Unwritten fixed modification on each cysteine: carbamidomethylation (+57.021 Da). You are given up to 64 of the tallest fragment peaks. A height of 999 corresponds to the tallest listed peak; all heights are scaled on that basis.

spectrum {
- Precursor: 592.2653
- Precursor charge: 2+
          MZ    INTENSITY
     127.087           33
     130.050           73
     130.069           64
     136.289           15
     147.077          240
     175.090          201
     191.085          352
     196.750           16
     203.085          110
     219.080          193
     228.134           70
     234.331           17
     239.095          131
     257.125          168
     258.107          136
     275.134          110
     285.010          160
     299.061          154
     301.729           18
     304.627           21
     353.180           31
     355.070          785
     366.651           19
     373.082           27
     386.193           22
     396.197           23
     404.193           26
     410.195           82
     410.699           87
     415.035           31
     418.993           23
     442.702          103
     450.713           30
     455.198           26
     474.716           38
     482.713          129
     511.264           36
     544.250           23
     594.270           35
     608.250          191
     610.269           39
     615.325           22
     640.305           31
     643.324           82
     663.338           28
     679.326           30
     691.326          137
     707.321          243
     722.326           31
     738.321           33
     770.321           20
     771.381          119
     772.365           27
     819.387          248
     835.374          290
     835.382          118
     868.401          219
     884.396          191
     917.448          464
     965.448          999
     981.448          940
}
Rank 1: MAPPM(+15.99)EHVQQ - 0.98
Calculated mass: 1182.5162 Da | Share of listed intensity explained: 43% | Neutral mass: 1182.516 Da | Order taken from the database: M1-A2, P4-M5, H7-V8
Assignments:
mz,ion
130.050,y1-NH3
147.077,y1
175.090,a2
203.085,b2
257.125,y2-H2O
258.107,y2-NH3
275.134,y2
410.699,y7-CH4SO^2+
442.702,y7^2+
455.198,b8^2+
482.713,y8-NH3^2+
511.264,y4
608.250,int. PPM(+15.99)EH
610.269,int. PM(+15.99)EHV
640.305,y5
707.321,int. PPM(+15.99)EHV
738.321,int. PM(+15.99)EHVQ
770.321,y6-NH3
884.396,y7
917.448,y8-CH4SO
981.448,y8

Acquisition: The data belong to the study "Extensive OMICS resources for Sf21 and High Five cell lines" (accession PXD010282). The study covers Spodoptera frugiperda and Trichoplusia ni. The sample: strain: High Five; material: cells; extract: tryptic peptides, high pH reversed-phase prefractionated; method: MaxQuant Andromeda peak list, HCD FTMS. Peptides were generated by digestion with trypsin. Fragments with a clear isotope pattern were recalculated as singly charged ions.